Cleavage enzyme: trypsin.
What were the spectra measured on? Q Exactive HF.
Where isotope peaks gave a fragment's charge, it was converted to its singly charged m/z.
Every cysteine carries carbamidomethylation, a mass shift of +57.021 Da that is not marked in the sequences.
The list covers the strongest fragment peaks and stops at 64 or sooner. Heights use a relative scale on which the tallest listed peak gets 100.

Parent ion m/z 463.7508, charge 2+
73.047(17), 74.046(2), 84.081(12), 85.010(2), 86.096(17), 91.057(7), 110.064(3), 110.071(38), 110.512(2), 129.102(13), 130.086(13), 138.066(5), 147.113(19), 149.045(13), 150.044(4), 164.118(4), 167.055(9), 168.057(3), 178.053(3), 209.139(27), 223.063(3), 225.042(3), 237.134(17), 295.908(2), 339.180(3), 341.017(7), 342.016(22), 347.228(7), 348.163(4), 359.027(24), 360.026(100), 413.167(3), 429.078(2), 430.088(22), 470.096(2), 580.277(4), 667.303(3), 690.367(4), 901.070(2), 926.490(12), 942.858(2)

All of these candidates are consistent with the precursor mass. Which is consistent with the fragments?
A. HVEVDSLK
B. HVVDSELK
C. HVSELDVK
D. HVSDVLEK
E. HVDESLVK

Candidate A: HVEVDSLK. Compare the matched b and y ions: 6 for A, 4 for B, 3 for C, 3 for D and 3 for E.

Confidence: probable
Identified fragments:
147.113 y1
347.228 y3
690.367 y6
237.134 b2
580.277 b5
667.303 b6
129.102 y1-H2O
130.086 y1-NH3
348.163 b3-H2O
209.139 a2
926.490 parent
84.081 immonium K-NH3
86.096 immonium L/I
110.071 immonium H